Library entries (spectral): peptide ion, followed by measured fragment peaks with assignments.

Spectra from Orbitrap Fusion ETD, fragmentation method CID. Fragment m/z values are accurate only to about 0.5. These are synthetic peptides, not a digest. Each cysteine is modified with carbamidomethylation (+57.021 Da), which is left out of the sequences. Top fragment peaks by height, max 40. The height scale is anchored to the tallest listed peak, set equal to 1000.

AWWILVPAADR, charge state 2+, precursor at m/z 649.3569
• [258.04,50] <b(2)>
• [358.18,61]
• [439.19,38]
• [443.24,58]
• [444.13,175] <b(3)>
• [471.29,73]
• [512.36,34]
• [513.46,52]
• [514.29,59]
• [520.84,126] <y(9) 2+>
• [529.23,1000] <y(5)>
• [530.21,149] <y(5) isotope>
• [557.21,289] <b(4)>
• [558.16,60] <b(4) isotope>
• [564.43,34]
• [565.37,28]
• [593.31,51]
• [617.34,28]
• [620.68,108]
• [621.47,336]
• [625.26,43]
• [626.50,33]
• [627.48,26]
• [628.30,581] <y(6)>
• [629.26,103] <y(6) isotope>
• [631.36,101]
• [632.27,27]
• [640.01,202]
• [640.82,56]
• [670.29,415] <b(5)>
• [671.27,98] <b(5) isotope>
• [741.34,443] <y(7)>
• [742.37,88] <y(7) isotope>
• [768.34,26]
• [769.37,836] <b(6)>
• [770.35,167] <b(6) isotope>
• [854.41,166] <y(8)>
• [855.39,43] <y(8) isotope>
• [1040.47,134] <y(9)>
• [1041.49,36] <y(9) isotope>
Conf.: 99%

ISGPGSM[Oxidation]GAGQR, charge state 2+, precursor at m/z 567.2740
• [201.04,41] <b(2)>
• [360.16,88] <y(3)>
• [385.84,22]
• [429.85,31]
• [431.17,22] <y(4)>
• [435.14,40]
• [438.76,430] <y(9) 2+>
• [448.91,33]
• [449.72,24]
• [458.04,62]
• [458.73,33]
• [467.15,1000] <y(10) 2+>
• [467.78,187]
• [485.25,35]
• [488.14,102] <y(5)>
• [501.45,43]
• [510.73,377] <y(11) 2+>
• [526.20,22]
• [535.36,168]
• [543.22,23]
• [548.68,42]
• [549.41,129]
• [558.06,440] <precursor-H2O 2+>
• [558.78,131]
• [635.19,64] <y(6)>
• [646.13,25] <b(7)>
• [701.28,63]
• [702.28,30]
• [722.22,49] <y(7)>
• [756.23,23] <b(9)-H2O>
• [774.25,28] <b(9)>
• [779.29,32] <y(8)>
• [788.27,66]
• [789.25,29]
• [875.25,24]
• [876.31,51] <y(9)>
• [932.32,111]
• [933.33,134] <y(10)>
• [934.28,30] <y(10) isotope>
• [1020.32,36] <y(11)>
Conf.: 99%